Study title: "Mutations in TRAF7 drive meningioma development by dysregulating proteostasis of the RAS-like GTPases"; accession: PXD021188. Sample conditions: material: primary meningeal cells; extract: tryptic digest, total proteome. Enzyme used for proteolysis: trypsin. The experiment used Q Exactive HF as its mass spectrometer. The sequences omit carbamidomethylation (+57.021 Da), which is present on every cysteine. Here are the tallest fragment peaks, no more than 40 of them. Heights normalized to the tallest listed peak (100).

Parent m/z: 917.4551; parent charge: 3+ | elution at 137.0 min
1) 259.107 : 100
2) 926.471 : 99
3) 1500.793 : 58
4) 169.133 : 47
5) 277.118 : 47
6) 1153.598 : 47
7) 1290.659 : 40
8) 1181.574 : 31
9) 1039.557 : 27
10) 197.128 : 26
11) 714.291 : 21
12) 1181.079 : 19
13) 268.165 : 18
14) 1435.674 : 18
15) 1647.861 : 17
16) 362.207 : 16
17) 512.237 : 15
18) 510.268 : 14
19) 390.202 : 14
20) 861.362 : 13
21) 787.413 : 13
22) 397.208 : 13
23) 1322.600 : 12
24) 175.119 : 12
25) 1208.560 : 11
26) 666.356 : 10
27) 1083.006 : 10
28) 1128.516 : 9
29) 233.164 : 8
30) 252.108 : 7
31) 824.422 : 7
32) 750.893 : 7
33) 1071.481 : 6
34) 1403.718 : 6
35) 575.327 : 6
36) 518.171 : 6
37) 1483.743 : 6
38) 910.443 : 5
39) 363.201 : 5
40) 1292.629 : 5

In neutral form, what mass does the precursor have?
Take the m/z, subtract 1.00728, multiply what remains by 3, and you get 2749.343 Da.

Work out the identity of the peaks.
169.133 -> int(PV-CO), 175.119 -> y1, 197.128 -> int(PV), 252.108 -> int(HN), 259.107 -> b2-H2O, 268.165 -> int(PVA), 277.118 -> b2, 362.207 -> a3, 363.201 -> y3, 390.202 -> b3, 397.208 -> int(PVAE), 510.268 -> y4, 512.237 -> int(PVAED), 575.327 -> int(PIHNL), 666.356 -> y6, 750.893 -> y13++, 926.471 -> y8, 1039.557 -> y9, 1153.598 -> y10, 1181.079 -> y21++, 1181.574 -> y21++ iso1, 1290.659 -> y11, 1500.793 -> y13, 1647.861 -> y14

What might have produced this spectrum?
(ac)-SFIPVAEDSDFPIHNLPYGVFSTR [confident, 99%]

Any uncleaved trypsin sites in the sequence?
None.

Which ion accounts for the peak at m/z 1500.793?
m/z 1500.793 is assigned as y13, that is, the last 13 residues (PIHNLPYGVFSTR), charge 1+.

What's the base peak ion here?
The peak at m/z 259.107 belongs to b2-H2O, i.e. the first 2 residues (SF), charge 1+ after loss of water.